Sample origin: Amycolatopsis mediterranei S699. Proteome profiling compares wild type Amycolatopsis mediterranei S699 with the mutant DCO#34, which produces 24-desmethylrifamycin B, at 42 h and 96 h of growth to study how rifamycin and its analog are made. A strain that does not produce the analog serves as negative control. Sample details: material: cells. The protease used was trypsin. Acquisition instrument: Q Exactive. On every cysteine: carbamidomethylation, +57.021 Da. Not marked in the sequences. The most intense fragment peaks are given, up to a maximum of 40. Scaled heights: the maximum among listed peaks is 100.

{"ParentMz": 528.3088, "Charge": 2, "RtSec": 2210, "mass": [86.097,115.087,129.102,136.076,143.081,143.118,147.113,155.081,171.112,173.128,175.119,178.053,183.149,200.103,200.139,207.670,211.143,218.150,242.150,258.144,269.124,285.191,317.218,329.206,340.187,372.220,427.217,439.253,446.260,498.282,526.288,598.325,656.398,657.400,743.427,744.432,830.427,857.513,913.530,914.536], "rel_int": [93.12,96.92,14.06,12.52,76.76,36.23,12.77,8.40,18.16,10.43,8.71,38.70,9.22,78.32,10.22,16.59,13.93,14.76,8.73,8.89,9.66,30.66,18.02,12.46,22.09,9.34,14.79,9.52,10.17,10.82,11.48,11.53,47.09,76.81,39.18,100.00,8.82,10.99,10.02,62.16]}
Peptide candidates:
- AAGLSPLEVAK (99%)
Monoisotopic mass: 1054.6023 Da | Backbone bonds with an ion: 8 of 10 | Taxon: Amycolatopsis mediterranei | Neutral mass: 1054.603 Da | Order not shown by the fragments: P6-L7
Matched peaks: y_1 = 147.113, y_2 = 218.150, y_3 = 317.218, y_4 = 446.260, y_6 = 656.398, y_7 = 743.427, y_7²⁺ = 372.220, y_9 = 913.530, b_2 = 143.081, b_3 = 200.103, y_1-H2O = 129.102, y_2-H2O = 200.139, a_2 = 115.087, internal-GL-CO = 143.118, internal-GL = 171.112, internal-PL-CO = 183.149, internal-PL = 211.143, internal-AGL = 242.150, internal-GLS = 258.144, internal-PLE = 340.187, internal-SPLE = 427.217, internal-PLEV = 439.253, L/I immonium = 86.097